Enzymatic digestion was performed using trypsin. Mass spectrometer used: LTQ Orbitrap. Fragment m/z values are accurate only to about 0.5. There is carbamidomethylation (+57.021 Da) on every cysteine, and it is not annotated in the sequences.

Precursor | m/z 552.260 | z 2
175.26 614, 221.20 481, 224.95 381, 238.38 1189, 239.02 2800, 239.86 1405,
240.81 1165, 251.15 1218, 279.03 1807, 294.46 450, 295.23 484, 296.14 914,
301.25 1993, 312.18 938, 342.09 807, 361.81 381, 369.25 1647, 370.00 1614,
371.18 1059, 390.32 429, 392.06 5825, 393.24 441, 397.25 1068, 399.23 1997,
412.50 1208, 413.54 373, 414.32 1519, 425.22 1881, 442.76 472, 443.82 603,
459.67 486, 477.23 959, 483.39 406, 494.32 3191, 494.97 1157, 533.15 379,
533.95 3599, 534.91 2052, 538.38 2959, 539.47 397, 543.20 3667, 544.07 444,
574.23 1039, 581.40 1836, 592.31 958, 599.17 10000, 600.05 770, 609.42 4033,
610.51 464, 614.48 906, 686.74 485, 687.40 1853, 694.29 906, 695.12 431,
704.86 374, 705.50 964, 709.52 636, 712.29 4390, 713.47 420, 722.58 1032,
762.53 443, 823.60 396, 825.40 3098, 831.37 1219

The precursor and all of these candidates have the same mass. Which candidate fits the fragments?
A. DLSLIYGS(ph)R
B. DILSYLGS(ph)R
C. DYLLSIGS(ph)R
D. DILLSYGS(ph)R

(C)

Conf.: 0.99
Ion assignments:
a2 or y5-98^2 251.15
b2 279.03
y2 342.09
b3 392.06
b3 isotope 393.24
y3 399.23
a4 477.23
p-18^2 543.20
b5-18 574.23
b5 592.31
y5 599.17
y5 isotope 600.05
b6-18 687.40
y6-18 694.29
y6-18 isotope 695.12
y6 712.29
y6 isotope 713.47
y7 825.40
b8-98 831.37